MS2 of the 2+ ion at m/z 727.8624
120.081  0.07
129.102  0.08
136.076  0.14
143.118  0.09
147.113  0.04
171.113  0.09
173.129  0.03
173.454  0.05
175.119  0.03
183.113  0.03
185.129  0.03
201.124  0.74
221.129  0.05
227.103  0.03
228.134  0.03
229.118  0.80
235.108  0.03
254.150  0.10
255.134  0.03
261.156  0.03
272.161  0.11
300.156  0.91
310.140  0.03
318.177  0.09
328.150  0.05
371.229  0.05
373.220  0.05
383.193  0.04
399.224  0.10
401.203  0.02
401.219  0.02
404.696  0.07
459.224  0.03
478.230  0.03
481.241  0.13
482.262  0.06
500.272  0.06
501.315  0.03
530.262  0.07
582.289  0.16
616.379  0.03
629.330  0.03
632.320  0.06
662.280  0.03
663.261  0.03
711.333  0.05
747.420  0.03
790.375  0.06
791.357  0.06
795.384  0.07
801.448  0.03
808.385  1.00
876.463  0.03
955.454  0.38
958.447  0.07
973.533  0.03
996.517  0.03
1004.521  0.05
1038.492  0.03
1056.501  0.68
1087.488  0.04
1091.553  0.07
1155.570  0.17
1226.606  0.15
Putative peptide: DIAVTFPETYGNK
ID confidence: very strong, 99%
PTMs: none
Monoisotopic mass: 1453.7089 Da
Share of listed intensity explained: 85%
From protein: Trigger factor (tig, A0AA86APX4)
Position in protein: 217-229
Organism: Sulfurospirillum multivorans
Measured neutral mass: 1453.710 Da
Residues whose order the peaks leave open: D1-I2
Fragment assignments:
120.081  0.07 [immonium F]
129.102  0.08 [y1-H2O+]
136.076  0.14 [immonium Y]
143.118  0.09 [AV-CO internal]
147.113  0.04 [y1+]
171.113  0.09 [AV internal]
173.129  0.03 [unknown]
173.454  0.05 [unknown]
175.119  0.03 [unknown]
183.113  0.03 [unknown]
185.129  0.03 [IA internal]
201.124  0.74 [a2+]
221.129  0.05 [unknown]
227.103  0.03 [PE internal]
228.134  0.03 [unknown]
229.118  0.80 [b2+]
235.108  0.03 [unknown]
254.150  0.10 [unknown]
255.134  0.03 [unknown]
261.156  0.03 [y2+]
272.161  0.11 [a3+]
300.156  0.91 [b3+]
310.140  0.03 [PET-H2O internal]
318.177  0.09 [y3+]
328.150  0.05 [PET internal]
371.229  0.05 [a4+]
373.220  0.05 [unknown]
383.193  0.04 [unknown]
399.224  0.10 [b4+]
401.203  0.02 [unknown]
401.219  0.02 [unknown]
404.696  0.07 [y7++]
459.224  0.03 [unknown]
478.230  0.03 [y8++]
481.241  0.13 [y4+]
482.262  0.06 [b5-H2O+]
500.272  0.06 [b5+]
501.315  0.03 [unknown]
530.262  0.07 [unknown]
582.289  0.16 [y5+]
616.379  0.03 [unknown]
629.330  0.03 [b6-H2O+]
632.320  0.06 [unknown]
662.280  0.03 [PETYGN internal]
663.261  0.03 [unknown]
711.333  0.05 [y6+]
747.420  0.03 [unknown]
790.375  0.06 [y7-H2O+]
791.357  0.06 [y7-NH3+]
795.384  0.07 [unknown]
801.448  0.03 [unknown]
808.385  1.00 [y7+]
876.463  0.03 [unknown]
955.454  0.38 [y8+]
958.447  0.07 [unknown]
973.533  0.03 [unknown]
996.517  0.03 [unknown]
1004.521  0.05 [unknown]
1038.492  0.03 [y9-H2O+]
1056.501  0.68 [y9+]
1087.488  0.04 [unknown]
1091.553  0.07 [unknown]
1155.570  0.17 [y10+]
1226.606  0.15 [y11+]

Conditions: Species in the dataset: Sulfurospirillum multivorans and Sulfurospirillum cavolei NBRC 109482. Recorded for this sample: material: cells; extract: crude extract, short SDS gel cleanup. The proteins had been digested by trypsin. Mass spectrometer: Orbitrap Fusion. Fragmentation method: HCD.